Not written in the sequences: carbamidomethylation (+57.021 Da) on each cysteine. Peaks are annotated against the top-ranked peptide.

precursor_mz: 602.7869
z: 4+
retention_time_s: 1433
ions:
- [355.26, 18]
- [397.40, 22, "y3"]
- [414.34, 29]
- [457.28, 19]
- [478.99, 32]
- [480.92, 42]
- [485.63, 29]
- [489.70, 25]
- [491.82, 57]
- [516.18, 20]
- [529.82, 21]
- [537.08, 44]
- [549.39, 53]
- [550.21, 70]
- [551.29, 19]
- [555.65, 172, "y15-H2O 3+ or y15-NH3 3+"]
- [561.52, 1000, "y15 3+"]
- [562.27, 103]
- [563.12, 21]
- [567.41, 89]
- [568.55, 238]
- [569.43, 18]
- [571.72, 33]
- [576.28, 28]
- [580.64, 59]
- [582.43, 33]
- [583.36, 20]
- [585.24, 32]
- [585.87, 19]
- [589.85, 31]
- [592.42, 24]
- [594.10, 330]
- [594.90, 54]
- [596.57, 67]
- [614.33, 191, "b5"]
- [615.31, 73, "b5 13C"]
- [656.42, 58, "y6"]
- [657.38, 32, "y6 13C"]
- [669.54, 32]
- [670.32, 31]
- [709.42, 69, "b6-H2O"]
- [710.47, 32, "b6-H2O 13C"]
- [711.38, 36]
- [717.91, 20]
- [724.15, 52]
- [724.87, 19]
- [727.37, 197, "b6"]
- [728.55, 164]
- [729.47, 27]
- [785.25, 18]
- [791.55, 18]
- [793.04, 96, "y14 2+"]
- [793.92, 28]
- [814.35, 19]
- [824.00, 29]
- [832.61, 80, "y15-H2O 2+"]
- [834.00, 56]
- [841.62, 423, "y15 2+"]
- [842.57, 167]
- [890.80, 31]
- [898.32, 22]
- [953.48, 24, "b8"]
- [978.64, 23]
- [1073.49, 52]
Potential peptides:
1. HTYPDLPEYQHAEGNSTAHLK (very high)
Modified residues: none
Molecular formula: C106H154N30O35
Theoretical neutral mass: 2407.1193 Da
Matched intensity: 50%
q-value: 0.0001
Precursor neutral mass: 2407.118 Da
Residues whose order the peaks leave open: H1-D5, Y9-N15, S16-A18, H19-K21

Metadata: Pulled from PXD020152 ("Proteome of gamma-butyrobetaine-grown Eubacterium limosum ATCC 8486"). The sample is from Eubacterium limosum. Recorded for this sample: strain: ATCC 8486; genome: CP019962.1; material: cells; treatment: gamma-butyrobetaine as growth substrate; dose: 50 mM; medium: defined anaerobic low salt medium. Digestion was done with trypsin. Tandem mass spectra were obtained on Orbitrap Fusion. Expect fragment mass errors of up to 0.5 m/z.